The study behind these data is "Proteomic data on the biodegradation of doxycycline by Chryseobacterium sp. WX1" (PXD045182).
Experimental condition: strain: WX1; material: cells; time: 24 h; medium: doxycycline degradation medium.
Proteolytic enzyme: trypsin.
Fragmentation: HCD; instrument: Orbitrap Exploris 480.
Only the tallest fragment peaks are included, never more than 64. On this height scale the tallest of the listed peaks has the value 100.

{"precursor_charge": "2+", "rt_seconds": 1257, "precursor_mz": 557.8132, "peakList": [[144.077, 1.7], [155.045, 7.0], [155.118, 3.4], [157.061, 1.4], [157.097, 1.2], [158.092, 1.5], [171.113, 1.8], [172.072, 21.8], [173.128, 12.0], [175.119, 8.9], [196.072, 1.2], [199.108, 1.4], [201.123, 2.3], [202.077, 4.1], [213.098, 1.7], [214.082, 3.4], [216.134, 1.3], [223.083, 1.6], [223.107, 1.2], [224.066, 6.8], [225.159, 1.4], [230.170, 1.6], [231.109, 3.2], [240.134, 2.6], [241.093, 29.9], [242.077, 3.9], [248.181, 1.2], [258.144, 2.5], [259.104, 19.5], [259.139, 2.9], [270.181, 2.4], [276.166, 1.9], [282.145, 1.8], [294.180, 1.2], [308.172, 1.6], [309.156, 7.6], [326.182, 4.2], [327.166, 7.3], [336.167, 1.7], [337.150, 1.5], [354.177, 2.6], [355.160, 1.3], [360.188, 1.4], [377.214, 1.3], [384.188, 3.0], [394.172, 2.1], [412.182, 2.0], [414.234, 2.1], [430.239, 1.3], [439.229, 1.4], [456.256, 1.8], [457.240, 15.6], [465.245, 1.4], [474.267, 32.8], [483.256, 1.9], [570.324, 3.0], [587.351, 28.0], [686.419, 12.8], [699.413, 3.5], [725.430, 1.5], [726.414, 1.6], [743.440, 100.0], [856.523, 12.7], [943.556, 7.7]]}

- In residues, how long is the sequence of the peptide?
  It has 11 residues.

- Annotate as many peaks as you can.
  144.077 = a2, 155.045 = b2-NH3, 157.097 = GV internal, 158.092 = y1-NH3, 171.113 = IG internal, 172.072 = b2, 173.128 = SI-CO internal, 175.119 = y1, 199.108 = PT internal, 201.123 = SI internal, 231.109 = a3, 240.134 = SIG-H2O internal, 241.093 = b3-H2O, 242.077 = b3-NH3, 258.144 = SIG internal, 259.104 = b3, 259.139 = y2-NH3, 270.181 = IGV internal, 276.166 = y2, 294.180 = y5^2, 354.177 = b4-H2O, 355.160 = b4-NH3, 360.188 = y3-NH3, 377.214 = y3, 412.182 = b5-NH3, 456.256 = y4-H2O, 457.240 = y4-NH3, 474.267 = y4, 570.324 = y5-NH3, 587.351 = y5, 686.419 = y6, 725.430 = y7-H2O, 726.414 = y7-NH3, 743.440 = y7, 856.523 = y8, 943.556 = y9

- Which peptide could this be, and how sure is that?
  GNSIGVLPTTR - 99%

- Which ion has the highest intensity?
  m/z 743.440 is identified as y7, representing the last 7 residues (GVLPTTR), charge 1+.

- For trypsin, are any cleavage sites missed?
  It has none.